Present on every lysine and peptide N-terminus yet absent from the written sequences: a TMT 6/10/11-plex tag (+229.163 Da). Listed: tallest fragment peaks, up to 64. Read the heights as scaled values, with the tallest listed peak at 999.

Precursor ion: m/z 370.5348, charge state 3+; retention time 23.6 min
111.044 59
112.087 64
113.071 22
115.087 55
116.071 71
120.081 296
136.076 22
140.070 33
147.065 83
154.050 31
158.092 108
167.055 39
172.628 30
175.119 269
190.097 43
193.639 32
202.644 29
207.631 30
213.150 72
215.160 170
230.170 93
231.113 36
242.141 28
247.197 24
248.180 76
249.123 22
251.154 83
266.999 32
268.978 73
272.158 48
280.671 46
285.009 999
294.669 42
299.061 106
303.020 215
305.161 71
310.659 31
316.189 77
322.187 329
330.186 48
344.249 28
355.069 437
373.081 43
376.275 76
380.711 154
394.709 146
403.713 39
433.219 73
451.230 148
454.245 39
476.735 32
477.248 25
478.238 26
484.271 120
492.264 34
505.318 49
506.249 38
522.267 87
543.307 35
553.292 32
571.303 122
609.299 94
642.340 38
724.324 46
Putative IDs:
1. RDSAEFR	high, 99%
Modified residues: only the fixed ones; Theoretical neutral mass: 1108.5828 Da; Intensity explained: 38%; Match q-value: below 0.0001; Source protein: Complement factor H (CFH, F7E3H8); Protein positions: 1164-1170; Protein's organism: Equus caballus; Order taken from the database: none
Peak labels:
immonium R-NH3 112.087
immonium F 120.081
y1-NH3 158.092
y1 175.119
b1^2+ 193.639
intact tag 230.170
b2^2+ 251.154
b3^2+ 294.669
y2-NH3 305.161
y2 322.187
b4^2+ 330.186
b5^2+ 394.709
y3-H2O 433.219
y3 451.230
b2-NH3 484.271
y4 522.267
b3-NH3 571.303
y5 609.299
b4-NH3 642.340
y6 724.324

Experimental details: The sample was prepared from Equus caballus. Conditions of this sample: strain: Warmblood; material: gluteus medius muscle; mixed groups: myofibrillar myopathy and control horses in one TMT10 set; extract: RIPA buffer protein extract, tryptic peptides. Proteolysis: trypsin. The peptides were measured on Q Exactive HF.